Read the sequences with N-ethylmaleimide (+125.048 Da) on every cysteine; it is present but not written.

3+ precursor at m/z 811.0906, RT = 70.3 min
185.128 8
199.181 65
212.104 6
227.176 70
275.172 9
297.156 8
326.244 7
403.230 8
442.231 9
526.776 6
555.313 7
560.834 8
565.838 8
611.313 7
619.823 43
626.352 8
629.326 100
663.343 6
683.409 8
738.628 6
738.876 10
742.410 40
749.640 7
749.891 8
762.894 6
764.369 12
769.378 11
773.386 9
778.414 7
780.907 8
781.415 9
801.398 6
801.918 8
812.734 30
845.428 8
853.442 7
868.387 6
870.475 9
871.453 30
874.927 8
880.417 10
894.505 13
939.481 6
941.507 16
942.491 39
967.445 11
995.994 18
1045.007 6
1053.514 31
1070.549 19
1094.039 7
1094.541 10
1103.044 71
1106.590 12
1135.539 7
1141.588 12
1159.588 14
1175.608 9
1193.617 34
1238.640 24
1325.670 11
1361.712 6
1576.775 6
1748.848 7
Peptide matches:
1. ILVDNKPNPDSPAQAQ(deam)LPEQGAK - 0.95
Modifications: deamidation on Q16; Molecular formula: C105H171N29O37; Matched intensity: 79%; Backbone bonds with an ion: 17 of 22; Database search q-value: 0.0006; Precursor neutral mass: 2430.250 Da; Stretches of unproven order: P7-N8, P9-D10, P18-E19, G21-K23
Annotated peaks: 199.181 a2, 212.104 internal-PN, 227.176 b2, 275.172 y3, 297.156 internal-PAQ, 326.244 b3, 403.230 y4, 442.231 internal-LVDN, 526.776 y10-H2O^2+, 555.313 b5, 611.313 y6-H2O, 619.823 y12^2+, 629.326 y6, 663.343 y13^2+, 683.409 b6, 742.410 y7, 769.378 y15^2+, 780.907 b15^2+, 781.415 b15^2+ M+1, 845.428 b16^2+, 853.442 y8-H2O, 871.453 y8, 874.927 y17^2+, 894.505 b8, 942.491 y9, 995.994 y19^2+, 1053.514 y20^2+, 1070.549 y10, 1094.039 y21-H2O^2+, 1094.541 y21-NH3^2+, 1103.044 y21^2+, 1106.590 b10, 1141.588 y11, 1159.588 y22^2+, 1175.608 b11-H2O, 1193.617 b11, 1238.640 y12, 1325.670 y13, 1361.712 b13, 1748.848 y17

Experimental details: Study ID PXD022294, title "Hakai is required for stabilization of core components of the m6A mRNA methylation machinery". The sample was sourced from Drosophila melanogaster. Recorded for this sample: strain: S2R+; material: cells; silac mix: Hakai knockdown (heavy) vs lacZ control knockdown (light), forward. Cleaved with trypsin. For these measurements the instrument was Q Exactive Plus and fragmentation was done by HCD.